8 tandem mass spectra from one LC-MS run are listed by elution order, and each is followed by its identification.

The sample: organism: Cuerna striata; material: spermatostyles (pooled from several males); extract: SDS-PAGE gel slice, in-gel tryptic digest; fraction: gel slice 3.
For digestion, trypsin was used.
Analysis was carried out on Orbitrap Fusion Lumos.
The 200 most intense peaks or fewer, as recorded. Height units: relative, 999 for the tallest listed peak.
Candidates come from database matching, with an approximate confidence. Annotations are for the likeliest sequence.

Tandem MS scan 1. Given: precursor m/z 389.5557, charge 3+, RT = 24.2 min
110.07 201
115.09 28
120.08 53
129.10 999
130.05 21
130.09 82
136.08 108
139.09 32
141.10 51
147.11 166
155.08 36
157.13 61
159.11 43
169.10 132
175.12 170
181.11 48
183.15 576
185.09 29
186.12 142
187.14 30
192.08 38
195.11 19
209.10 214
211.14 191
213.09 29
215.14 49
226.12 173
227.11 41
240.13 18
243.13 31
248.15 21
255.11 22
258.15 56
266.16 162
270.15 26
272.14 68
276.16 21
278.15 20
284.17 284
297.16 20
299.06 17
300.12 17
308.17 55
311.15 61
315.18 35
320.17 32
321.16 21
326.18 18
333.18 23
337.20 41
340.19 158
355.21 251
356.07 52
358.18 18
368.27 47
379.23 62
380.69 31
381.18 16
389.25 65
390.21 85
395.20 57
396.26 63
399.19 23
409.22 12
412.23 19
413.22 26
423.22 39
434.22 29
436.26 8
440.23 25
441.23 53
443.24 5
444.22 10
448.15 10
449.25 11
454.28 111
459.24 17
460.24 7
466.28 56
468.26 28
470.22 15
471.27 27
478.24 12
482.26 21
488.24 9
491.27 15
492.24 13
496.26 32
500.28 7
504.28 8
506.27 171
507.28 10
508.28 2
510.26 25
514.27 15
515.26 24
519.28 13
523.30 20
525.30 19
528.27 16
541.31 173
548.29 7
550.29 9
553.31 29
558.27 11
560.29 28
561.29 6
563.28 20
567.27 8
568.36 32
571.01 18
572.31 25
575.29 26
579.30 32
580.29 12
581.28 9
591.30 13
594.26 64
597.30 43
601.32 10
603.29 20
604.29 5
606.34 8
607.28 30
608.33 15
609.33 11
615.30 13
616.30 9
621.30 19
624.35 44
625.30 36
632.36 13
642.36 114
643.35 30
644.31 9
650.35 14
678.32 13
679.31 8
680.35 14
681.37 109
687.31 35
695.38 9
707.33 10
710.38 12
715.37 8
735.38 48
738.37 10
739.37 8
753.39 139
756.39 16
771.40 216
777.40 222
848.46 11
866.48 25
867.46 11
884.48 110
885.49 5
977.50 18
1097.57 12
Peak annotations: 147.11 -> y1 | 284.17 -> y2 | 355.21 -> y3 | 454.28 -> y4 | 541.31 -> y5 | 642.36 -> y6 | 771.40 -> y7 | 884.48 -> y8 | 491.27 -> y9^2+ | 186.12 -> b2 | 396.26 -> b4 | 525.30 -> b5 | 129.10 -> y1-H2O | 130.09 -> y1-NH3 | 266.16 -> y2-H2O | 337.20 -> y3-H2O | 523.30 -> y5-H2O | 624.35 -> y6-H2O | 753.39 -> y7-H2O | 867.46 -> y8-NH3 | 482.26 -> y9-H2O^2+ | 169.10 -> b2-NH3 | 379.23 -> b4-NH3 | 695.38 -> b7-H2O | 368.27 -> a4 | 240.13 -> int. SVA-H2O | 258.15 -> int. SVA | 308.17 -> int. VAH | 340.19 -> int. PIE | 395.20 -> int. SVAH | 441.23 -> int. PIET | 528.27 -> int. PIETS | 885.49 -> y8 isotope
Best hit: GKPIETSVAHK - 99%
Observed mass: 1165.645 Da

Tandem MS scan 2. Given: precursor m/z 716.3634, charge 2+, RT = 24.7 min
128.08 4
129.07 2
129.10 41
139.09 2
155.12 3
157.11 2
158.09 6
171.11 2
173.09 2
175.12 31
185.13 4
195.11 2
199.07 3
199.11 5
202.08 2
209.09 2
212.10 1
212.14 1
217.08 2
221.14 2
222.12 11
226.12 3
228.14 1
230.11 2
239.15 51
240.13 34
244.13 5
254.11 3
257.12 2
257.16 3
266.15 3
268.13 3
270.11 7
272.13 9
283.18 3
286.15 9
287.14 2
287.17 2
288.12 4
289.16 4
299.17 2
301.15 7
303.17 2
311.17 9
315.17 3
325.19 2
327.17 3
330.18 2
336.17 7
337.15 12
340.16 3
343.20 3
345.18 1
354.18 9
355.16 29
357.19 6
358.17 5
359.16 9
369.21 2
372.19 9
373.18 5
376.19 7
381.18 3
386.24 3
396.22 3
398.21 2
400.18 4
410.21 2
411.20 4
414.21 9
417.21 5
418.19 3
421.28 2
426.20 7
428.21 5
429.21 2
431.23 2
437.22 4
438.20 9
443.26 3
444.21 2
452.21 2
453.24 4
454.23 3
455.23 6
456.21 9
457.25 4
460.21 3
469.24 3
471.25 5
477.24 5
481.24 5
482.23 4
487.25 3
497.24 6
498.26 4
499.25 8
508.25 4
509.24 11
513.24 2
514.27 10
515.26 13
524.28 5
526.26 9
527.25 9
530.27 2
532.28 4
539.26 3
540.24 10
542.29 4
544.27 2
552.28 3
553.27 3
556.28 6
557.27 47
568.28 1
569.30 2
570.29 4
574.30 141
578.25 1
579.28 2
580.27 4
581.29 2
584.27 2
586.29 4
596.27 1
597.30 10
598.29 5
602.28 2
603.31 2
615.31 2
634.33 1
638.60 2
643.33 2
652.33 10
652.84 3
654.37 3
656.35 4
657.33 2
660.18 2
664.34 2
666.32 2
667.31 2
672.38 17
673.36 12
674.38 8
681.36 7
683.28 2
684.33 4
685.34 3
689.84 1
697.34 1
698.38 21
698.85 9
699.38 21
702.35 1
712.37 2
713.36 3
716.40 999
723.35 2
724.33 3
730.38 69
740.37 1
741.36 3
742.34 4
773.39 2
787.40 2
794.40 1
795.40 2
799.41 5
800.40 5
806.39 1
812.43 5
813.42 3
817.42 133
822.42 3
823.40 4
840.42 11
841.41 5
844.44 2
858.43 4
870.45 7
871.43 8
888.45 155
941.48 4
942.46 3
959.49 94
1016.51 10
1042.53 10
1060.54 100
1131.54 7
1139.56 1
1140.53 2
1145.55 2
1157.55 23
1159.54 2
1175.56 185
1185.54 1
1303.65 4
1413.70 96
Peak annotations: 175.12 -> y1 | 289.16 -> y2 | 376.19 -> y3 | 477.24 -> y4 | 574.30 -> y5 | 673.36 -> y6 | 730.38 -> y7 | 817.42 -> y8 | 888.45 -> y9 | 959.49 -> y10 | 1060.54 -> y11 | 1175.56 -> y12 | 1303.65 -> y13 | 652.33 -> y13^2+ | 257.16 -> b2 | 372.19 -> b3 | 544.27 -> b5 | 615.31 -> b6 | 858.43 -> b9 | 157.11 -> y1-H2O | 158.09 -> y1-NH3 | 359.16 -> y3-NH3 | 460.21 -> y4-NH3 | 556.28 -> y5-H2O | 557.27 -> y5-NH3 | 712.37 -> y7-H2O | 713.36 -> y7-NH3 | 799.41 -> y8-H2O | 800.40 -> y8-NH3 | 870.45 -> y9-H2O | 871.43 -> y9-NH3 | 941.48 -> y10-H2O | 942.46 -> y10-NH3 | 1042.53 -> y11-H2O | 1157.55 -> y12-H2O | 579.28 -> y12-H2O^2+ | 643.33 -> y13-H2O^2+ | 239.15 -> b2-H2O | 240.13 -> b2-NH3 | 354.18 -> b3-H2O | 355.16 -> b3-NH3 | 455.23 -> b4-H2O | 456.21 -> b4-NH3 | 526.26 -> b5-H2O | 527.25 -> b5-NH3 | 597.30 -> b6-H2O | 598.29 -> b6-NH3 | 684.33 -> b7-H2O | 741.36 -> b8-H2O | 742.34 -> b8-NH3 | 840.42 -> b9-H2O | 841.41 -> b9-NH3 | 469.24 -> b10-H2O^2+ | 171.11 -> int. PT-CO | 173.09 -> int. TA | 199.07 -> int. DT-H2O | 199.11 -> int. PT | 202.08 -> int. SN | 212.10 -> int. AAS-H2O | 217.08 -> int. DT | 230.11 -> int. AAS | 244.13 -> int. KD | 270.11 -> int. DTA-H2O | 287.14 -> int. AASG | 288.12 -> int. DTA | 315.17 -> int. ASGV | 327.17 -> int. KDT-H2O | 345.18 -> int. KDT | 400.18 -> int. PTSN | 685.34 -> b7-H2O isotope
Best hit: QKDTAASGVPTSNR - 99%
Observed mass: 1430.712 Da

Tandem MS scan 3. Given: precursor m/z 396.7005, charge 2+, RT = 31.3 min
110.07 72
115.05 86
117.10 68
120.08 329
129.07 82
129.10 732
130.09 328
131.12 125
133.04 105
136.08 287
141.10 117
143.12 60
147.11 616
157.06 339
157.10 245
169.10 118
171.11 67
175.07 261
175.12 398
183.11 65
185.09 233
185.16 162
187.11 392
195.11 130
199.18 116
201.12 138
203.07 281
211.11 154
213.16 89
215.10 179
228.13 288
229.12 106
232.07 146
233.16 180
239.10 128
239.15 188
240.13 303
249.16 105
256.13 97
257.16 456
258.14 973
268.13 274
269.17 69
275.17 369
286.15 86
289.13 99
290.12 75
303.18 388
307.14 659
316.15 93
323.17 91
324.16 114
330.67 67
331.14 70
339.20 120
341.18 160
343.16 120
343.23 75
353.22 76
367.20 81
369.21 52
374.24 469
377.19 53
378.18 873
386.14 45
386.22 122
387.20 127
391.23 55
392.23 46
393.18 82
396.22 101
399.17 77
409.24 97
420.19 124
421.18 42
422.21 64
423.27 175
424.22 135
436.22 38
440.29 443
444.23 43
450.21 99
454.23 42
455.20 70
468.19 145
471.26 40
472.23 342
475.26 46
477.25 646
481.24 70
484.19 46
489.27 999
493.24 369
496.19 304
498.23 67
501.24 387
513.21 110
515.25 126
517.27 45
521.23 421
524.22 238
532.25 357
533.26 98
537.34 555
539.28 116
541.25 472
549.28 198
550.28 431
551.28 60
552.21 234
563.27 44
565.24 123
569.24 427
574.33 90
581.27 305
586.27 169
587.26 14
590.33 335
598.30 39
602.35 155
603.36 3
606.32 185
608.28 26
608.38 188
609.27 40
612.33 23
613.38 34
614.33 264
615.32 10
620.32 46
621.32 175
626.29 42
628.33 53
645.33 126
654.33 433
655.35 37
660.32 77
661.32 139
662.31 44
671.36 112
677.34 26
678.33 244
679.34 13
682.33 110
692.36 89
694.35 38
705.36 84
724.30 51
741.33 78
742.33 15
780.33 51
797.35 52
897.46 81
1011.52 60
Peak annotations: 147.11 -> y1 | 307.14 -> y2 | 378.18 -> y3 | 477.25 -> y4 | 590.33 -> y5 | 705.36 -> y6 | 203.07 -> b2 | 316.15 -> b3 | 129.10 -> y1-H2O | 130.09 -> y1-NH3 | 289.13 -> y2-H2O | 290.12 -> y2-NH3 | 175.07 -> a2 | 133.04 -> C(cam) immonium
Best hit: SDLVAC(cam)K - 99%
Observed mass: 791.386 Da

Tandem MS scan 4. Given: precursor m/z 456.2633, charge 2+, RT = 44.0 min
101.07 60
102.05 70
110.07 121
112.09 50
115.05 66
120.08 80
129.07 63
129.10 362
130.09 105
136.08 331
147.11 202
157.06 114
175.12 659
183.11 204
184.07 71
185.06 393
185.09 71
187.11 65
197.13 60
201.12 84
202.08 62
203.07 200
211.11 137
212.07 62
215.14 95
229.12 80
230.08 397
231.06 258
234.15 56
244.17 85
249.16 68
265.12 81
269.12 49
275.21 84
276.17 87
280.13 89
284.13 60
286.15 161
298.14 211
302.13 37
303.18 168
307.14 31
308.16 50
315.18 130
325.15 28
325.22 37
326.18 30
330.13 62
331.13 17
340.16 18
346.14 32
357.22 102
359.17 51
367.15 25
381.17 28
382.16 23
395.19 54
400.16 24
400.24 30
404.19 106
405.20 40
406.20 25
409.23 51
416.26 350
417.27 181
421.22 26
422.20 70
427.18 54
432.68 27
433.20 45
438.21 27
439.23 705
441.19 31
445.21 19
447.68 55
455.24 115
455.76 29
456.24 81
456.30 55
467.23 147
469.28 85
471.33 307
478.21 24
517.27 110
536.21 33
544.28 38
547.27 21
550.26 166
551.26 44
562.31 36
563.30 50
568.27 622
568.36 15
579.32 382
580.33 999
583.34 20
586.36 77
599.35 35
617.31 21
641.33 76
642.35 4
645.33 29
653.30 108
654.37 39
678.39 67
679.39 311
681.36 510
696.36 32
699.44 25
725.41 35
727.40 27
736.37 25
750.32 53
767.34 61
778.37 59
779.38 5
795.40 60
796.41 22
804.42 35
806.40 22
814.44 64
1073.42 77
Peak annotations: 147.11 -> y1 | 275.21 -> y2 | 471.33 -> y4 | 586.36 -> y5 | 699.44 -> y6 | 129.10 -> y1-H2O | 130.09 -> y1-NH3 | 308.16 -> b3-H2O | 185.09 -> a2 | 101.07 -> Q immonium
Best hit: (pyro)-QTLDPVKK - 90%
Observed mass: 910.512 Da

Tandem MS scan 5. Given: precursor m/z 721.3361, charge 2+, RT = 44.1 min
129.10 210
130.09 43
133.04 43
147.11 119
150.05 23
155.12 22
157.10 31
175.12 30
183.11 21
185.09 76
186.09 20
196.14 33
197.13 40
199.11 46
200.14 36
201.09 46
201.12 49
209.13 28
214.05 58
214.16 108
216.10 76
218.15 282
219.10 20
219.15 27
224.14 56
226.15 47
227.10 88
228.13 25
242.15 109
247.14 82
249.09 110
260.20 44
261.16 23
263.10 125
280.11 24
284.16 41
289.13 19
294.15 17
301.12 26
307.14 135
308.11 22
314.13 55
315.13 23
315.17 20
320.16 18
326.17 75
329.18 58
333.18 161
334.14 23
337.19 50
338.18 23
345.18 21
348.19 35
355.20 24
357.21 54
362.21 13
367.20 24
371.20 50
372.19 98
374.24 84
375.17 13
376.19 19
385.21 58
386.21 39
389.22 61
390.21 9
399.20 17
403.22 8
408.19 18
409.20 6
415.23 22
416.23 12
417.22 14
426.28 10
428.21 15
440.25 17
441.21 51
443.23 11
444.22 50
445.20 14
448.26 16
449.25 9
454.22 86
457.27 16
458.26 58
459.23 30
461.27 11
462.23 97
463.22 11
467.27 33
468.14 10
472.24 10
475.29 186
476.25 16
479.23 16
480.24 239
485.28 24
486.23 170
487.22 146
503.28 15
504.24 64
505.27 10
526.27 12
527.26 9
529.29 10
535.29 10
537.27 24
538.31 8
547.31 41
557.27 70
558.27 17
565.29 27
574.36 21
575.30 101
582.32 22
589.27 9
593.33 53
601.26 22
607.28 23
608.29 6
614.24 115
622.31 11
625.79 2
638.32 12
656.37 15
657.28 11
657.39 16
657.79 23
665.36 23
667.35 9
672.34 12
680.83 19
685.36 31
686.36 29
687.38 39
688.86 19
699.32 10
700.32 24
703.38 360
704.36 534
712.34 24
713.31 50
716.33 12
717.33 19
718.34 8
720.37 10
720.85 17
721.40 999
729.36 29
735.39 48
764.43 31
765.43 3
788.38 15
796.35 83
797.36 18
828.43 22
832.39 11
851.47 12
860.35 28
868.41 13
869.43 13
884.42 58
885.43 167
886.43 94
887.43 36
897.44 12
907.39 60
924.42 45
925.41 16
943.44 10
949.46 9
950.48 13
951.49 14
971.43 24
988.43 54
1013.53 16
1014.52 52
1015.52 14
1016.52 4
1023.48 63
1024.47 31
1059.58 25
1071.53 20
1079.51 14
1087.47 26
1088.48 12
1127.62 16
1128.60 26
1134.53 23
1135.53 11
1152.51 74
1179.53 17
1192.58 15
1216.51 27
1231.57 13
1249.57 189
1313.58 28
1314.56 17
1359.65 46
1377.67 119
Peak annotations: 147.11 -> y1 | 307.14 -> y2 | 454.22 -> y3 | 614.24 -> y4 | 713.31 -> y5 | 860.35 -> y6 | 1087.47 -> y8 | 1216.51 -> y9 | 1313.58 -> y10 | 657.28 -> y10^2+ | 226.15 -> b2 | 355.20 -> b3 | 582.32 -> b5 | 729.36 -> b6 | 828.43 -> b7 | 129.10 -> y1-H2O | 130.09 -> y1-NH3 | 289.13 -> y2-H2O | 796.35 -> y6-CH4SO | 1023.48 -> y8-CH4SO | 1152.51 -> y9-CH4SO | 1249.57 -> y10-CH4SO | 209.13 -> b2-NH3 | 337.19 -> b3-H2O | 565.29 -> b5-NH3 | 665.36 -> b6-CH4SO | 764.43 -> b7-CH4SO | 971.43 -> b8-NH3 | 1071.53 -> b9-CH4SO | 1231.57 -> b10-CH4SO | 712.34 -> precursor-H2O^2+ | 133.04 -> C(cam) immonium | 765.43 -> b7-CH4SO isotope
Best hit: KPEVQM(ox)VC(cam)FC(cam)K - 90%
Observed mass: 1440.658 Da
Likely co-fragmented peptide: TM(ox)IETQIQANM(ox)K/2 at m/z 720.35, with 249.09 -> b2 | 294.15 -> y2 | 408.19 -> y3 | 479.23 -> y4 | 607.28 -> y5 | 720.37 -> y6

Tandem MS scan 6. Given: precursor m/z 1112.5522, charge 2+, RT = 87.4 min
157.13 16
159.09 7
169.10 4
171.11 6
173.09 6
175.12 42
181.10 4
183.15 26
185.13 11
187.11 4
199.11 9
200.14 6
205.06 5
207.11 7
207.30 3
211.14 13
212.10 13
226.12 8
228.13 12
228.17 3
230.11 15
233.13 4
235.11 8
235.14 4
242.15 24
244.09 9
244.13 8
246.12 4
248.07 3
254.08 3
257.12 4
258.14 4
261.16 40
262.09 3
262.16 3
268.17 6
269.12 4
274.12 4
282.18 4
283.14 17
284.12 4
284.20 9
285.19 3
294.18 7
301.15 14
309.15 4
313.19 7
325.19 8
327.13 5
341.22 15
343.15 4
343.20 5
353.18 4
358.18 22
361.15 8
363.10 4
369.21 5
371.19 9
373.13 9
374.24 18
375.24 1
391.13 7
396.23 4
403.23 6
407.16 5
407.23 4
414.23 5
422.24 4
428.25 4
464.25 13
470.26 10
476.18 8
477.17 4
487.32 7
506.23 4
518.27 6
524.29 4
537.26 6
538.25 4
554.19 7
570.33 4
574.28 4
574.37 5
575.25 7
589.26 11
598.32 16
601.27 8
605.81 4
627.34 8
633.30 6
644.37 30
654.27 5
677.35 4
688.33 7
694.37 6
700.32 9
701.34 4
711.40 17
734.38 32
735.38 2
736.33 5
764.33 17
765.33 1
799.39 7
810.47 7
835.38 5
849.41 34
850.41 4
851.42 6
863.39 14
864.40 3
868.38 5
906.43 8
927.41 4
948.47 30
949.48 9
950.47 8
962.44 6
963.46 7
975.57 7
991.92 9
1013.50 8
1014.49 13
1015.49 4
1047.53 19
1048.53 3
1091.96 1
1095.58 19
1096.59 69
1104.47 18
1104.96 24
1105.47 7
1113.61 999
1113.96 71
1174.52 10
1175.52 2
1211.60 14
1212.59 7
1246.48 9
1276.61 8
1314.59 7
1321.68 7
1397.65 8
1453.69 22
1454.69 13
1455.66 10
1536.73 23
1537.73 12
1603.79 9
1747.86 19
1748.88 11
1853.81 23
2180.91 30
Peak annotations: 261.16 -> y2 | 374.24 -> y3 | 487.32 -> y4 | 734.38 -> y6 | 849.41 -> y7 | 948.47 -> y8 | 1047.53 -> y9 | 605.81 -> y10^2+ | 1453.69 -> y13 | 185.13 -> b2 | 242.15 -> b3 | 313.19 -> b4 | 414.23 -> b5 | 1014.49 -> b11 | 1276.61 -> b13 | 244.13 -> y2-NH3 | 1536.73 -> y14-CH4SO | 396.23 -> b5-H2O | 157.13 -> a2 | 285.19 -> a4 | 212.10 -> int. GAT-H2O | 230.11 -> int. GAT | 244.09 -> int. GGE | 341.22 -> int. LIN | 343.20 -> int. IGAT | 358.18 -> int. PIM(ox) | 361.15 -> int. C(cam)SL | 363.10 -> int. DC(cam)S | 391.13 -> int. M(ox)GGE | 407.16 -> int. GGEY | 428.25 -> int. SLIN | 476.18 -> int. DC(cam)SL | 262.16 -> y2 isotope | 375.24 -> y3 isotope | 735.38 -> y6 isotope | 850.41 -> y7 isotope | 949.48 -> y8 isotope | 1015.49 -> b11 isotope | 1048.53 -> y9 isotope | 1454.69 -> y13 isotope | 1537.73 -> y14-CH4SO isotope
Best hit: AIGATPIM(ox)GGEYVVDC(cam)SLINK - 99%
Observed mass: 2223.090 Da

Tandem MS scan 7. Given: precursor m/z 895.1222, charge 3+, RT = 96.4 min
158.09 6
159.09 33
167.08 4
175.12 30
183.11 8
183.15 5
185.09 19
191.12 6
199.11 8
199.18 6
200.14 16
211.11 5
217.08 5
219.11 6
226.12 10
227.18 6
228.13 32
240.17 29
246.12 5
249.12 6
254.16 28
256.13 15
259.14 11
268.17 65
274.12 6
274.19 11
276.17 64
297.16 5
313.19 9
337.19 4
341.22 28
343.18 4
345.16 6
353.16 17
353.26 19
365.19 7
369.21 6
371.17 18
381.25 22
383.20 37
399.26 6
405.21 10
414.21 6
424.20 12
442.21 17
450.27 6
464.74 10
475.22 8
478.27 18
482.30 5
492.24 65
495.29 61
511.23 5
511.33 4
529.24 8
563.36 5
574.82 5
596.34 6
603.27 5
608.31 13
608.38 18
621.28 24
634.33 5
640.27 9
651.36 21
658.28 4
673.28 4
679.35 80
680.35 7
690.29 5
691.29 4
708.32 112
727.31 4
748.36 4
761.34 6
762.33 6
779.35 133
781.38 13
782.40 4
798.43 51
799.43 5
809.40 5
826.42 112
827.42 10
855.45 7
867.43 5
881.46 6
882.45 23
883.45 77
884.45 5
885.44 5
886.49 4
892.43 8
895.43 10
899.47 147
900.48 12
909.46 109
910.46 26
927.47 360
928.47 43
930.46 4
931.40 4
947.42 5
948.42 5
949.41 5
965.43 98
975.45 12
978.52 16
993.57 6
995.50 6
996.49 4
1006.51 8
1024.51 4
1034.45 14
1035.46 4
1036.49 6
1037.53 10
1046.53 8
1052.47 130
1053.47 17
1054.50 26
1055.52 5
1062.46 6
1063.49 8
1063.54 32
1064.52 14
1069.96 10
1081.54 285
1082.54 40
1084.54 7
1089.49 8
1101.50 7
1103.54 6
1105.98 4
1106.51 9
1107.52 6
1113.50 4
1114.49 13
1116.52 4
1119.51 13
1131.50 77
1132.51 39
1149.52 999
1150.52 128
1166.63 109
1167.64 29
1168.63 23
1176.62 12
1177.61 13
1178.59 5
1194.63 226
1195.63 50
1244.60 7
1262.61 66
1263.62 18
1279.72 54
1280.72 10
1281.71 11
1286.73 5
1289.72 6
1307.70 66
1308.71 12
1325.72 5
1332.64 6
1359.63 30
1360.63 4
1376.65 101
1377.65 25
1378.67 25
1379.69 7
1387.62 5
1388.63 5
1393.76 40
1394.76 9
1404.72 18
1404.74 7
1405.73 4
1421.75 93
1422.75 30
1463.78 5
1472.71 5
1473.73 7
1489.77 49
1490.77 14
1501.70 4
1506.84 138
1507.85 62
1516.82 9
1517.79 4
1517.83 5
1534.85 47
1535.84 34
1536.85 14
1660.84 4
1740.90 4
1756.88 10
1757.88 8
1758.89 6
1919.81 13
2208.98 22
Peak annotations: 175.12 -> y1 | 276.17 -> y2 | 405.21 -> y3 | 492.24 -> y4 | 621.28 -> y5 | 708.32 -> y6 | 779.35 -> y7 | 965.43 -> y8 | 1052.47 -> y9 | 1149.52 -> y10 | 1376.65 -> y12 | 1756.88 -> y16 | 254.16 -> b2 | 383.20 -> b3 | 679.35 -> b6 | 826.42 -> b7 | 927.47 -> b8 | 1081.54 -> b10 | 1194.63 -> b11 | 1307.70 -> b12 | 1421.75 -> b13 | 1534.85 -> b14 | 158.09 -> y1-NH3 | 259.14 -> y2-NH3 | 475.22 -> y4-NH3 | 603.27 -> y5-H2O | 761.34 -> y7-H2O | 762.33 -> y7-NH3 | 947.42 -> y8-H2O | 1034.45 -> y9-H2O | 1131.50 -> y10-H2O | 1244.60 -> y11-H2O | 1472.71 -> y13-NH3 | 365.19 -> b3-H2O | 809.40 -> b7-NH3 | 909.46 -> b8-H2O | 1006.51 -> b9-H2O | 1063.54 -> b10-H2O | 1064.52 -> b10-NH3 | 1176.62 -> b11-H2O | 1177.61 -> b11-NH3 | 1404.72 -> b13-NH3 | 1516.82 -> b14-H2O | 651.36 -> a6 | 798.43 -> a7 | 899.47 -> a8 | 1166.63 -> a11 | 1279.72 -> a12 | 1393.76 -> a13 | 1506.84 -> a14 | 167.08 -> int. PS-H2O | 185.09 -> int. PS | 191.12 -> int. AF-CO | 199.11 -> int. TP | 199.18 -> int. LL-CO | 200.14 -> int. LN-CO | 217.08 -> int. SE | 219.11 -> int. AF | 226.12 -> int. PQ | 227.18 -> int. LL | 228.13 -> int. LN | 246.12 -> int. SW-CO | 249.12 -> int. FT | 256.13 -> int. TPG | 268.17 -> int. PGL | 274.12 -> int. SW | 297.16 -> int. PQA | 341.22 -> int. LLN | 345.16 -> int. SWA | 353.16 -> int. PSW-H2O | 369.21 -> int. TPGL | 371.17 -> int. PSW | 381.25 -> int. PGLL | 442.21 -> int. PSWA | 495.29 -> int. PGLLN | 529.24 -> int. PSWAS | 658.28 -> int. PSWASE | 159.09 -> W immonium | 680.35 -> b6 isotope | 799.43 -> a7 isotope | 827.42 -> b7 isotope | 900.48 -> a8 isotope | 910.46 -> b8-H2O isotope | 928.47 -> b8 isotope | 948.42 -> y8-H2O isotope | 1035.46 -> y9-H2O isotope | 1053.47 -> y9 isotope | 1082.54 -> b10 isotope | 1132.51 -> y10-H2O isotope | 1150.52 -> y10 isotope | 1167.64 -> a11 isotope | 1195.63 -> b11 isotope | 1280.72 -> a12 isotope | 1308.71 -> b12 isotope | 1377.65 -> y12 isotope | 1378.67 -> y12 2nd isotope | 1394.76 -> a13 isotope | 1405.73 -> b13-NH3 isotope | 1422.75 -> b13 isotope | 1507.85 -> a14 isotope | 1517.83 -> b14-H2O isotope | 1757.88 -> y16 isotope | 1758.89 -> y16 2nd isotope
Best hit: RPEPQAFTPGLLNLPSWASESETR - 99%
Observed mass: 2682.345 Da

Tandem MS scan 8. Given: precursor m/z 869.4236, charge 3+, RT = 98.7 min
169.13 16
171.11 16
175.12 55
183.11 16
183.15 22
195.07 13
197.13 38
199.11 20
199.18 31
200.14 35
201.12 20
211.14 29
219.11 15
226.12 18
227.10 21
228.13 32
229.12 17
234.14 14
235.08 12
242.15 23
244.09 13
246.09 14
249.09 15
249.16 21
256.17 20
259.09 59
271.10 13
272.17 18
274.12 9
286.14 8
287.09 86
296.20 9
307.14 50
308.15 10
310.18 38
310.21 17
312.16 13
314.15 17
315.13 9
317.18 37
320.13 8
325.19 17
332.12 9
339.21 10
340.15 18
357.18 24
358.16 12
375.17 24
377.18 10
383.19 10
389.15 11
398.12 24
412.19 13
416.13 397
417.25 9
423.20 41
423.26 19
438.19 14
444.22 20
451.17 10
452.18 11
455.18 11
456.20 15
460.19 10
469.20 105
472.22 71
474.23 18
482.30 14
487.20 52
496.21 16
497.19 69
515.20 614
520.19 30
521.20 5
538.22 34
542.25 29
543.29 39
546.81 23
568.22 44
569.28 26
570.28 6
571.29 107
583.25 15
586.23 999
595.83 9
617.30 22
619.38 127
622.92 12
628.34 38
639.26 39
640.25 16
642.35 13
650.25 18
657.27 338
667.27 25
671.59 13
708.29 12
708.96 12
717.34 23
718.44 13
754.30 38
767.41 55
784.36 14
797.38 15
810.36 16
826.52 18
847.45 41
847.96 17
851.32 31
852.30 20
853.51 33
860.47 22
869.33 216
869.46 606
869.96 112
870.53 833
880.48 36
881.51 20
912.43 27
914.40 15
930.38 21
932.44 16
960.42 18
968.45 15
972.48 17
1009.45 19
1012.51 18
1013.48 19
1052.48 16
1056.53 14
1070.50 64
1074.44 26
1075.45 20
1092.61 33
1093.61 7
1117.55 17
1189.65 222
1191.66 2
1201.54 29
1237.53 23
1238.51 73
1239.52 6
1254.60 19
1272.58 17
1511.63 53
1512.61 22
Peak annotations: 310.18 -> y2 | 423.26 -> y3 | 619.38 -> y5 | 718.44 -> y6 | 881.51 -> y7 | 1092.61 -> y9 | 546.81 -> y9^2+ | 1189.65 -> y10 | 228.13 -> b2 | 357.18 -> b3 | 542.25 -> b5 | 930.38 -> b8 | 340.15 -> b3-NH3 | 200.14 -> a2 | 1093.61 -> y9 isotope
Best hit: NLENAQMEMNIEPPNYVPVIYK - 90%
Observed mass: 2605.249 Da